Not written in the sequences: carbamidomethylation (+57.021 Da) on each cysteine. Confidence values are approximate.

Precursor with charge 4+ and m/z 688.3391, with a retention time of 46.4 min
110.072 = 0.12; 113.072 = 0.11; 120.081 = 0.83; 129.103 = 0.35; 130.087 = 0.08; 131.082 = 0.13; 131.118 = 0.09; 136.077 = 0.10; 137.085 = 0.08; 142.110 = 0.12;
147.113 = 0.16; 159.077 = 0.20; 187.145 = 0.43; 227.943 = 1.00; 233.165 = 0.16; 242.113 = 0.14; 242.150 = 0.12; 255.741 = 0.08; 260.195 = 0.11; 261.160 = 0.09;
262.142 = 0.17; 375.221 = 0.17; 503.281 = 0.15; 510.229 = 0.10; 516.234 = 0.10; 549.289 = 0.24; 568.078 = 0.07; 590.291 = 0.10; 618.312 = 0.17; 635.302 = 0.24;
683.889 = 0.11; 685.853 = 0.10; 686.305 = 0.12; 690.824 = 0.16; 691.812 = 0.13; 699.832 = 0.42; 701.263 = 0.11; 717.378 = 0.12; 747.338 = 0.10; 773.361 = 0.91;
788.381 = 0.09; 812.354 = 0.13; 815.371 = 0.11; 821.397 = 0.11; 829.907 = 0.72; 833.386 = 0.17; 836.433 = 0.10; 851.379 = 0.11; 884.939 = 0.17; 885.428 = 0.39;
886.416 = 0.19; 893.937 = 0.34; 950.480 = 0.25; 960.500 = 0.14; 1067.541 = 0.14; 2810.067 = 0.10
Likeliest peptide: GTTGTQASFLQLFEGDHDKVDQLDK, probability 0.99
PTMs: none | Molecular formula: C119H184N32O43 | Calculated mass: 2749.3195 Da | Cleavages seen: 16 of 24 | Source protein: Adenylosuccinate lyase (Adsl, A0AAX6QXD8)
What each peak is:
110.072 → H immonium
120.081 → F immonium
129.103 → y1-H2O
130.087 → y1-NH3
131.082 → a2
147.113 → y1
159.077 → b2
233.165 → int. FL-CO
242.113 → b3-H2O
242.150 → int. LQ
261.160 → int. FL
262.142 → y2
375.221 → y3
503.281 → y4
549.289 → y9++
618.312 → y5
635.302 → y11++
686.305 → b8-H2O
690.824 → y12-H2O++
699.832 → y12++
717.378 → y6
773.361 → y13++
821.397 → y14-NH3++
829.907 → y14++
833.386 → b9-H2O
851.379 → b9
884.939 → y15-H2O++
885.428 → y15-NH3++
893.937 → y15++
950.480 → y16++
960.500 → y8
1067.541 → y18++

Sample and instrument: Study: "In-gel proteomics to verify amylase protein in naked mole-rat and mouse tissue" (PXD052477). Species listed for the study: Mus musculus and Heterocephalus glaber. The study asks how naked mole-rat hearts handle glycogen under anoxia and whether amylase protein is present in naked mole-rat and mouse organs. Heart, liver and brain homogenates from both species were separated by SDS-PAGE, and bands in the expected amylase size ranges were excised and analysed by proteomics to verify amylase. Experimental condition: extract: in-gel tryptic digest. The digestion used trypsin. Fragmentation was carried out by HCD, with Orbitrap Exploris 480 as the instrument.